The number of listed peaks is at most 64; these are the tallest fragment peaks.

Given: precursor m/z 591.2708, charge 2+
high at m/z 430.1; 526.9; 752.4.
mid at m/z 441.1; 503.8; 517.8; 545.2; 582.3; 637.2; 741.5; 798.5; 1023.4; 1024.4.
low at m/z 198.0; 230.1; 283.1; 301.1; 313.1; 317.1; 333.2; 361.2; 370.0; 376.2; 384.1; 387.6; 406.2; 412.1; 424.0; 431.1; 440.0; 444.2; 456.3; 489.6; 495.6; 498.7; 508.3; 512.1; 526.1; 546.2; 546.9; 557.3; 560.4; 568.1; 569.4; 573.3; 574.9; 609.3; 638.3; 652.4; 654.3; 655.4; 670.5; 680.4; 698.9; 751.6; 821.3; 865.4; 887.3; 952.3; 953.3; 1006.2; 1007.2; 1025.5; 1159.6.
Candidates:
  (tmt)-MFEDLFE with a sodium ion in place of a proton (+21.982 Da) (unlocalised) | 90%
Protein's organism: Homo sapiens
Peaks accounted for:
y2+ 317.1
y3+ 430.1
y4+ 545.2
y6+ 821.3
b1+ 361.2
b2+ 508.3
b3+ 637.2
b4+ 752.4
b5+ 865.4
y3-H2O+ 412.1
a3+ 609.3
precursor-H2O++ 582.3
y3+ 13C 431.1
y4+ 13C 546.2
b3+ 13C 638.3

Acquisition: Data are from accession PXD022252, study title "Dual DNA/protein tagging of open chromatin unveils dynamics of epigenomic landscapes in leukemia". The sample derives from Homo sapiens. The sample: material: nuclear lysate; extract: streptavidin enrichment of biotin-tagged chromatin proteins. Digestion protease: trypsin. Instrument: LTQ Orbitrap; fragmentation: CID. Fragment m/z values are accurate only to about 0.5.